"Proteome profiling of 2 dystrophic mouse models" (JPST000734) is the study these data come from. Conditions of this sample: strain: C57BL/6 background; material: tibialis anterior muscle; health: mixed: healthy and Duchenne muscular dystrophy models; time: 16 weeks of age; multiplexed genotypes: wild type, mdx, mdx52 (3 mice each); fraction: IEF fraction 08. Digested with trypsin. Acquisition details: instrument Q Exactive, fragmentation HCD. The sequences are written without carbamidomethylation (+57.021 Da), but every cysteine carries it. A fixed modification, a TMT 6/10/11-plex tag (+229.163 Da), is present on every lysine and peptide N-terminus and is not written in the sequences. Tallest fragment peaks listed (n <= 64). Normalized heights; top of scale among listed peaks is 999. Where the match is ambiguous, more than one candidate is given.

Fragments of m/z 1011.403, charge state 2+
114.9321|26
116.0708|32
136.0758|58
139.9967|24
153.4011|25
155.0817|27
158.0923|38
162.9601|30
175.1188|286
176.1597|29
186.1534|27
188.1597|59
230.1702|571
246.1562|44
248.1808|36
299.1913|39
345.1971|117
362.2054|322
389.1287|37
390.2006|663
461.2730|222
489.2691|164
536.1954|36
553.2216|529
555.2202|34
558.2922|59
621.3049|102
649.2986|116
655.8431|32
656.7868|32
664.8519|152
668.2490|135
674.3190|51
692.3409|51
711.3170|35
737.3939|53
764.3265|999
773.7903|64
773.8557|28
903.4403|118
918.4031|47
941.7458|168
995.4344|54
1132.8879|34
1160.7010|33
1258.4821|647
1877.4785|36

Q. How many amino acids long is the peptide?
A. 15 residues in total.

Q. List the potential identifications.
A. CVCDPGYSGEDCSMR, 0.99

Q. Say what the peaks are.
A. 136.0758 is Imm-Y, 155.0817 is int(PG), 158.0923 is y1-NH3, 175.1188 is y1, 230.1702 is tag ion, 362.2054 is a1, 389.1287 is int(SGED), 390.2006 is b1, 461.2730 is a2, 489.2691 is b2, 536.1954 is y4-NH3, 553.2216 is y4, 621.3049 is a3, 649.2986 is b3, 668.2490 is y5, 764.3265 is b4, 918.4031 is b6, 1258.4821 is y11

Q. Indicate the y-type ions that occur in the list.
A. y1, y4, y5 and y11.

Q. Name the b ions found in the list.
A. b1, b2, b3, b4 and b6.

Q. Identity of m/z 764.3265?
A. The signal at m/z 764.3265 is annotated b4: the first 4 residues (CVCD), charge 1+.

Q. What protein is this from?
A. Tenascin XB (Tnxb, A0A5F8MPH8), residues 313 to 327; the same sequence is also encoded elsewhere (other genes: 1).